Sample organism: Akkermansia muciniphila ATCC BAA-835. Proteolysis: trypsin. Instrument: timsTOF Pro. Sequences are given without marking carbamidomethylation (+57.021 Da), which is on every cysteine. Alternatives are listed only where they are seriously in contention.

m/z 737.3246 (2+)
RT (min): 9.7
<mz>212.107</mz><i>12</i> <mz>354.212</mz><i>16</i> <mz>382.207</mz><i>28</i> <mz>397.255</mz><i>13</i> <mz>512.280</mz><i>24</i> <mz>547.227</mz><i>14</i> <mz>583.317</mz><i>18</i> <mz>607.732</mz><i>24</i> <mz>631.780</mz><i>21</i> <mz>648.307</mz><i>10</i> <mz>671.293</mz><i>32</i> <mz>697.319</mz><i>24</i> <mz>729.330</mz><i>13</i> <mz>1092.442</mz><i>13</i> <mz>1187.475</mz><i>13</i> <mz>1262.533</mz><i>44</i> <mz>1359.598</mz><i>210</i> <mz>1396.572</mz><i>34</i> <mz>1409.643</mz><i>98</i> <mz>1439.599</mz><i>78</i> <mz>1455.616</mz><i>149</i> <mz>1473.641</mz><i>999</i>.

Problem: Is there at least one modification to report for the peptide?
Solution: Yes, the peptide carries oxidation on M6.

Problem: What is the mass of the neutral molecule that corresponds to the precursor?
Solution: Take the m/z, subtract 1.00728, multiply what remains by 2, and you get 1472.635 Da.

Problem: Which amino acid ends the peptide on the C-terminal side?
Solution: K, lysine.

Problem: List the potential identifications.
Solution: NPGLSM(+15.99)DCADHLK (confident)

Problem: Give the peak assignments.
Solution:
  1473.641 precursor
  1359.598 y12
  1262.533 y11
  671.293 y12-H2O²⁺
  382.207 b4
  607.732 b11²⁺
  512.280 y4
  631.780 y11²⁺
  583.317 y5
  354.212 a4
  397.255 y3
  1092.442 y9

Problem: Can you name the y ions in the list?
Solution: y3, y4, y5, y9, y11 and y12.

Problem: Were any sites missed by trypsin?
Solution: None.

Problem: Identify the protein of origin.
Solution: Organic solvent tolerance-like N-terminal domain-containing protein (Amuc_0678, B2UPY0), residues 165 to 177.

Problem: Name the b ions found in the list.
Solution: b4 and b11.